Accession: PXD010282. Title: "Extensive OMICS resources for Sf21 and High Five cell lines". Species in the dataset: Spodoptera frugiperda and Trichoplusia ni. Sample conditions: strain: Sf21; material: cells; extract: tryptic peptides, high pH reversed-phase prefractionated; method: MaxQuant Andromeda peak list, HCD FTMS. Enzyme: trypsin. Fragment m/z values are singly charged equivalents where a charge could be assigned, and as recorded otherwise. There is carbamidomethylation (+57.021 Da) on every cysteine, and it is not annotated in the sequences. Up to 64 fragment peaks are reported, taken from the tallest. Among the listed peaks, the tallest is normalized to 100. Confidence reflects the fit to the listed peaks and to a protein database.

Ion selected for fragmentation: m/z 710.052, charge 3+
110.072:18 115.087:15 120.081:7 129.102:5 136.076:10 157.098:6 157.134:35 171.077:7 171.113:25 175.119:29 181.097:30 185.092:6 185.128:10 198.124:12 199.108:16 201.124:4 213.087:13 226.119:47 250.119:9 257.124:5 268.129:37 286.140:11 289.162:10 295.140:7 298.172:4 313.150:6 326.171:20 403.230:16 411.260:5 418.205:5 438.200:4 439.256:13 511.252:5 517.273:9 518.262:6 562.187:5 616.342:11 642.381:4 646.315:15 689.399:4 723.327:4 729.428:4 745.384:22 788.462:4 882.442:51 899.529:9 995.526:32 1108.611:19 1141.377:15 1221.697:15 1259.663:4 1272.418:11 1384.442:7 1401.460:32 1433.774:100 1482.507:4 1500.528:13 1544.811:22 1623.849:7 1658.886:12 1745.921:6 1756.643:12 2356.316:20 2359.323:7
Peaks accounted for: 175.119 (y1 +R), 403.230 (y3 +LD), 518.262 (y4 +D), 646.315 (y5 +Q), 745.384 (y6 +V), 882.442 (y7 +H), 995.526 (y8 +I), 1108.611 (y9 +I), 1221.697 (y10 +I), 1433.774 (y12 +PD), 1658.886 (y14 +PQ), 1745.921 (y15 +S), 185.128 (b2 +AL), 1544.811 (y13-NH3), 157.134 (a2), 157.098 (internal SP-CO), 171.113 (internal PT-CO), 181.097 (internal PT-H2O), 185.092 (internal SP), 198.124 (internal PQ-CO), 199.108 (internal PT), 213.087 (internal PD), 226.119 (internal PQ), 268.129 (internal PTS-H2O), 286.140 (internal PTS), 295.140 (internal SPQ-H2O), 313.150 (internal SPQ), 326.171 (internal PDI), 438.200 (internal PQPD), 439.256 (internal PDII), 511.252 (internal PTSPQ), 689.399 (internal PDIIIH), 110.072 (immonium H)
Peptide call: ALPTSPQPDIIIHVQDLDR (99%)
Backbone bonds with an ion: 13 of 18
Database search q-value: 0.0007
Organism: Spodoptera frugiperda
Measured neutral mass: 2127.134 Da